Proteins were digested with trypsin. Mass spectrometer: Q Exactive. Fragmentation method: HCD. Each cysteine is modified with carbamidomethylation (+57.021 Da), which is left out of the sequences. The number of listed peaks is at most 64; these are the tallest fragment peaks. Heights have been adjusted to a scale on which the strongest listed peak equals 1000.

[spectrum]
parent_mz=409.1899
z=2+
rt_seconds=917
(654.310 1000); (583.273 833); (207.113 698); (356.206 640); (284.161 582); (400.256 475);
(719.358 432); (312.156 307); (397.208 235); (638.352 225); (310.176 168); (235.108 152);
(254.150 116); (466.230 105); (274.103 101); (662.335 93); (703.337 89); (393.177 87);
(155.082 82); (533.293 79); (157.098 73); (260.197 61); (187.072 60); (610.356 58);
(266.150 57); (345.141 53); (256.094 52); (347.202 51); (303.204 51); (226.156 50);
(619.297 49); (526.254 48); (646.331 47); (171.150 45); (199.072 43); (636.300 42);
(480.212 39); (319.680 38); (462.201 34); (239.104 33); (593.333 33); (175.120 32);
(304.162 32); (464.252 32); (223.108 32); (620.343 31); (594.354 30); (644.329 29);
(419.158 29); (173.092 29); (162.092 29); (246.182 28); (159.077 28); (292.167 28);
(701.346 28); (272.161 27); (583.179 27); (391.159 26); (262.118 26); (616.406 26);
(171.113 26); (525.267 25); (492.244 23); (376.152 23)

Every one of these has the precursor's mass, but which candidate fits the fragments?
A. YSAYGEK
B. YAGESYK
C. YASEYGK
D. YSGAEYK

B, peptide YAGESYK.

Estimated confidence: near certain
Peak annotations: 310.18 [y2+], 397.21 [y3+], 526.25 [y4+], 583.27 [y5+], 654.31 [y6+], 235.11 [b2+], 292.17 [y2-H2O+], 636.30 [y6-H2O+], 207.11 [a2+], 256.09 [int GES-H2O], 274.10 [int GES], 345.14 [int AGES]